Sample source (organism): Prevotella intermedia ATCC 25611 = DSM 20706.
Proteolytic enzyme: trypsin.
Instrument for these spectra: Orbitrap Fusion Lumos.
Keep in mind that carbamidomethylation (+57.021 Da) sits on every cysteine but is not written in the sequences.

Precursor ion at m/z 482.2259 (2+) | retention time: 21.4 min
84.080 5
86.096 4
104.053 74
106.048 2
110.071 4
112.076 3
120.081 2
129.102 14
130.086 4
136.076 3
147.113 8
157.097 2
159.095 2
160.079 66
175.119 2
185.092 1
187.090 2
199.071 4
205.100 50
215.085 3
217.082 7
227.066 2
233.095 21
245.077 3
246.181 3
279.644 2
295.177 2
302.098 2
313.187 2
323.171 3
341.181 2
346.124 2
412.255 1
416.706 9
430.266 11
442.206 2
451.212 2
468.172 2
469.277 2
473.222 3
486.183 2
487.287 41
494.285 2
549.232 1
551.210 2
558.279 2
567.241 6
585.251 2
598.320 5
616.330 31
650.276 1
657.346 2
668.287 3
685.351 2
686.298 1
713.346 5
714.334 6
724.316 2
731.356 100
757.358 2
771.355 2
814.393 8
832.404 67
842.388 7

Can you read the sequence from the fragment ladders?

Given a precursor m/z of 482.2259 and a charge of 2+, the neutral mass equals 962.437 Da.

y ladder (C-terminus first), start = water + proton (19.018):
y1 147.113: +128.095 = K
y2 246.181: +99.068 = V
y4 430.266: +184.085 = a gap (could be P + S, in either order)
y5 487.287: +57.021 = G
y6 616.330: +129.043 = E
y7 731.356: +115.026 = D
y8 832.404: +101.048 = T
MH+ minus the last y ion: 131.04 = M

Reading, N- to C-terminus: MTDEG[184.085 Da]VK (unresolved stretches are given as masses).

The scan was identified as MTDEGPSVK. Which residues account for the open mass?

184.085: PS, 184.085 by calculation
Whole peptide: calculated 962.438 Da, measured 962.437.

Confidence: very high, 99%
Fragment ions: 84.080 = immonium K-NH3, 104.053 = immonium M, 129.102 = y1-H2O+, 130.086 = y1-NH3+, 147.113 = y1+, 157.097 = int. PS-CO, 185.092 = int. PS, 199.071 = int. TD-H2O, 205.100 = a2+, 215.085 = b2-H2O+, 217.082 = int. TD, 227.066 = int. DE-H2O, 233.095 = b2+, 245.077 = int. DE, 246.181 = y2+, 302.098 = int. DEG, 341.181 = int. GPSV, 346.124 = int. TDE, 412.255 = y4-H2O+, 416.706 = y8++, 430.266 = y4+, 469.277 = y5-H2O+, 473.222 = precursor-H2O++, 487.287 = y5+, 598.320 = y6-H2O+, 616.330 = y6+, 713.346 = y7-H2O+, 714.334 = y7-NH3+, 731.356 = y7+, 814.393 = y8-H2O+, 832.404 = y8+